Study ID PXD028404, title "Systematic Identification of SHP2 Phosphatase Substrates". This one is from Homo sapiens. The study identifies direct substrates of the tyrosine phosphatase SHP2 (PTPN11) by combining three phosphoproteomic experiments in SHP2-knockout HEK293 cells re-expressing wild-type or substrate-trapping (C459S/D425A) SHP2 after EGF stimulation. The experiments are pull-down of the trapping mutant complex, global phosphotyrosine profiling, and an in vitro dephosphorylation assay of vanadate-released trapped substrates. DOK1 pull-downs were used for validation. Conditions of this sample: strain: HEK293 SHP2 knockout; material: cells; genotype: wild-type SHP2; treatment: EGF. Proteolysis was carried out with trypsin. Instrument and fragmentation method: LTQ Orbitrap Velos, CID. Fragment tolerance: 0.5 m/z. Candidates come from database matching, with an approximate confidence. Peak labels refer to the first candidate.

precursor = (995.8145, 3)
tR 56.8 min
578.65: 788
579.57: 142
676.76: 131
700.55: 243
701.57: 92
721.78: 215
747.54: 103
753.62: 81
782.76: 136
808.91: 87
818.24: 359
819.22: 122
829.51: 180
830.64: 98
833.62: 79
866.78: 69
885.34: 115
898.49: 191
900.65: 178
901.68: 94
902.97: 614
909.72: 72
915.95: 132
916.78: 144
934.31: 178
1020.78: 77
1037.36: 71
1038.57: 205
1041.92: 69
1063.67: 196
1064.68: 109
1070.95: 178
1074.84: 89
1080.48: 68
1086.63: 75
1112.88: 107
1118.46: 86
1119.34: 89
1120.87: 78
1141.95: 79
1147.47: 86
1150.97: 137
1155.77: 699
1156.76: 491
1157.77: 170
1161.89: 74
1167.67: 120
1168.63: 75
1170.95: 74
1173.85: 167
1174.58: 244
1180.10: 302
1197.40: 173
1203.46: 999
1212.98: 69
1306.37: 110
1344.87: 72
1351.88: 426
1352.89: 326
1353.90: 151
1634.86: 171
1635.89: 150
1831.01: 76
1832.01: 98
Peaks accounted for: {"y10^2": 578.65, "y12^2": 676.76, "b13^2": 782.76, "b14-H2O^2": 808.91, "b14^2": 818.24, "y7": 833.62, "b15^2": 866.78, "b16^2": 915.95, "b8": 1038.57, "y10": 1155.77, "y10 13C": 1156.76, "b9": 1167.67, "b9 13C": 1168.63, "y12": 1351.88, "y12 13C": 1352.89, "b14": 1634.86, "b14 13C": 1635.89, "b16": 1831.01, "b16 13C": 1832.01}
Proposed peptide: PKEDPIY(+79.97)DEPEGLAPVPPQGLYDLPR
Estimated probability: 0.90
Not ruled out: none close
Modified residues: phosphorylation on Y7; Theoretical neutral mass: 2984.4209 Da; Cleavage: one end was not made by the enzyme